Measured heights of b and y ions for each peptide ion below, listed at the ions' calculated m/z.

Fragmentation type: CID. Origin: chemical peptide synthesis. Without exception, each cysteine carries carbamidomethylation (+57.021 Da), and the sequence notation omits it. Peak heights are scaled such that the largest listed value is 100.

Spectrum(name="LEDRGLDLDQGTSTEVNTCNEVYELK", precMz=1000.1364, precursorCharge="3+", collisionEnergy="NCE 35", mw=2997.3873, MZ=np.array([389.239, 552.303, 571.283, 635.293, 651.371, 657.320, 684.367, 700.836, 749.348, 751.360, 780.414, 799.394, 815.881, 843.388, 865.416, 894.457, 912.479, 922.437, 972.961, 986.452, 1027.505, 1043.965, 1052.976, 1054.487, 1100.507, 1155.535, 1158.021, 1174.519, 1212.585, 1214.563, 1224.053, 1243.074, 1269.578, 1305.585, 1313.633, 1368.646, 1370.106, 1400.665, 1426.648, 1497.689, 1501.713, 1598.737, 1630.755, 1729.824, 1843.838]), ab=np.array([17, 50, 4, 12, 21, 12, 21, 12, 4, 8, 21, 38, 75, 17, 88, 38, 29, 58, 46, 17, 42, 8, 12, 46, 17, 75, 33, 25, 8, 4, 8, 8, 100, 42, 21, 46, 54, 12, 42, 12, 4, 4, 12, 12, 4]), assignment=["y3", "y4", "b5", "y10^2", "y5", "b12^2", "b6", "b13^2", "y12^2", "b14^2", "y6", "b7", "b15^2", "y14^2", "b16^2", "y7", "b8", "b17^2", "b18^2", "y17^2", "b9", "y18^2", "b19^2", "y8", "y19^2", "y9", "y20^2", "b21^2", "b11", "y21^2", "b22^2", "y22^2", "y10", "b23^2", "b12", "y11", "b24^2", "b13", "b25^2", "y12", "b14", "y13", "b15", "b16", "y16"])

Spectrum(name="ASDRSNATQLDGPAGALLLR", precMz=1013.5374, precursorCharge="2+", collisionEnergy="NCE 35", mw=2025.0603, MZ=np.array([642.430, 702.317, 713.467, 803.364, 810.520, 867.541, 869.940, 876.989, 931.423, 934.503, 978.019, 982.568, 1044.507, 1095.652, 1159.534, 1216.555, 1324.758, 1384.645, 1395.795, 1851.956]), ab=np.array([2, 1, 1, 1, 2, 100, 9, 22, 2, 2, 3, 9, 2, 3, 78, 2, 2, 1, 1, 1]), assignment=["y6", "b7", "y7", "b8", "y8", "y9", "b18^2", "y17^2", "b9", "y18^2", "y19^2", "y10", "b10", "y11", "b11", "b12", "y13", "b14", "y14", "b19"])

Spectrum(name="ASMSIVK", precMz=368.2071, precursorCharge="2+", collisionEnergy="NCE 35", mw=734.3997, MZ=np.array([147.113, 159.076, 246.181, 289.173, 290.117, 332.689, 359.265, 446.297, 490.233, 577.338, 589.301, 664.370]), ab=np.array([5, 22, 4, 5, 1, 2, 100, 17, 2, 74, 4, 13]), assignment=["y1", "b2", "y2", "y5^2", "b3", "y6^2", "y3", "y4", "b5", "y5", "b6", "y6"])

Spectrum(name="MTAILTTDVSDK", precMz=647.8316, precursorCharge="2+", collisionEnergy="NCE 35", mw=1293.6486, MZ=np.array([233.095, 262.140, 304.133, 349.172, 417.217, 448.240, 530.301, 531.787, 563.267, 582.311, 631.348, 664.315, 732.396, 765.362, 847.423, 878.447, 946.491, 991.531, 1033.523, 1062.568, 1148.550, 1163.615]), ab=np.array([8, 3, 12, 11, 27, 6, 27, 8, 13, 3, 12, 28, 3, 88, 4, 100, 10, 22, 4, 34, 2, 5]), assignment=["b2", "y2", "b3", "y3", "b4", "y4", "b5", "y10^2", "y5", "y11^2", "b6", "y6", "b7", "y7", "b8", "y8", "b9", "y9", "b10", "y10", "b11", "y11"])

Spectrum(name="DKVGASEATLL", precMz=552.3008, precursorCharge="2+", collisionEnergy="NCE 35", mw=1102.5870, MZ=np.array([244.129, 245.186, 279.648, 343.198, 344.169, 346.234, 379.688, 400.219, 417.271, 430.211, 471.256, 486.753, 494.787, 546.313, 558.288, 633.345, 687.331, 704.383, 758.368, 761.404, 859.416, 860.472, 972.500]), ab=np.array([16, 21, 1, 8, 2, 7, 2, 6, 12, 8, 34, 100, 14, 11, 4, 19, 20, 18, 19, 24, 55, 46, 64]), assignment=["b2", "y2", "b6^2", "b3", "b7^2", "y3", "b8^2", "b4", "y4", "b9^2", "b5", "b10^2", "y10^2", "y5", "b6", "y6", "b7", "y7", "b8", "y8", "b9", "y9", "b10"])

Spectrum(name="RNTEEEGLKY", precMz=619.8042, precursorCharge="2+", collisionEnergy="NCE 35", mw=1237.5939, MZ=np.array([310.176, 423.260, 480.282, 501.242, 609.324, 630.284, 738.367, 759.327, 816.348, 929.432, 1057.527]), ab=np.array([13, 1, 7, 7, 4, 9, 3, 17, 17, 100, 6]), assignment=["y2", "y3", "y4", "b4", "y5", "b5", "y6", "b6", "b7", "b8", "b9"])

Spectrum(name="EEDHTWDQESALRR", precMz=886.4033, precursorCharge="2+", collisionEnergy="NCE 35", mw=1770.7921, MZ=np.array([602.373, 612.226, 631.318, 699.847, 757.361, 798.305, 799.348, 821.882, 859.474, 913.332, 974.501, 1170.433, 1597.688]), ab=np.array([5, 2, 2, 100, 12, 2, 3, 8, 32, 15, 1, 3, 3]), assignment=["y5", "b5", "y10^2", "y11^2", "y12^2", "b6", "b13^2", "y13^2", "y7", "b7", "y8", "b9", "b13"])

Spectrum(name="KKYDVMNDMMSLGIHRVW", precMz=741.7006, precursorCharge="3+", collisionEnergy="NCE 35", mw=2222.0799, MZ=np.array([257.197, 299.166, 304.166, 384.219, 420.261, 440.761, 460.267, 484.277, 497.737, 535.287, 549.797, 563.257, 597.326, 615.318, 628.777, 634.356, 672.831, 710.410, 728.835, 729.853, 757.346, 765.396, 767.431, 795.373, 813.888, 844.907, 879.439, 880.515, 882.417, 902.421, 960.468, 967.547, 983.952, 994.466, 1010.002, 1048.000, 1098.588, 1125.507, 1229.628, 1256.547, 1343.579, 1344.655, 1456.663, 1458.698, 1626.769]), ab=np.array([3, 4, 3, 6, 2, 4, 15, 7, 4, 9, 4, 7, 39, 13, 7, 7, 8, 15, 15, 17, 4, 4, 54, 15, 9, 20, 4, 13, 25, 13, 20, 20, 68, 8, 100, 44, 7, 3, 3, 3, 2, 2, 2, 2, 1]), assignment=["b2", "y4^2", "y2", "y6^2", "b3", "y7^2", "y3", "y8^2", "b8^2", "b4", "y9^2", "b9^2", "y4", "y10^2", "b10^2", "b5", "y11^2", "y5", "b12^2", "y12^2", "b13^2", "b6", "y6", "y13^2", "b14^2", "y14^2", "b7", "y7", "b15^2", "y15^2", "b16^2", "y8", "y16^2", "b8", "b17^2", "y17^2", "y9", "b9", "y10", "b10", "b11", "y11", "b12", "y12", "b14"])

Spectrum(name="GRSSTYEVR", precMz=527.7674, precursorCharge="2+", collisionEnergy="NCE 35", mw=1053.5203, MZ=np.array([175.119, 214.130, 274.187, 388.194, 391.177, 403.230, 421.206, 440.712, 489.242, 499.257, 566.293, 652.305, 667.341, 754.373, 781.348, 841.405, 880.416]), ab=np.array([31, 12, 60, 1, 6, 9, 3, 9, 17, 13, 6, 15, 12, 21, 100, 37, 41]), assignment=["y1", "b2", "y2", "b4", "b7^2", "y3", "y7^2", "b8^2", "b5", "y8^2", "y4", "b6", "y5", "y6", "b7", "y7", "b8"])

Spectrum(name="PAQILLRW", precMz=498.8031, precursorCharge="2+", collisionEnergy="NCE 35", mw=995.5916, MZ=np.array([169.097, 205.097, 294.187, 297.156, 361.198, 396.758, 410.240, 414.758, 450.277, 474.282, 523.324, 587.366, 636.408, 700.450, 792.509, 828.509, 899.546]), ab=np.array([14, 29, 6, 48, 29, 100, 29, 9, 7, 55, 21, 60, 19, 47, 48, 48, 14]), assignment=["b2", "y1", "y4^2", "b3", "y2", "b7^2", "b4", "y6^2", "y7^2", "y3", "b5", "y4", "b6", "y5", "b7", "y6", "y7"])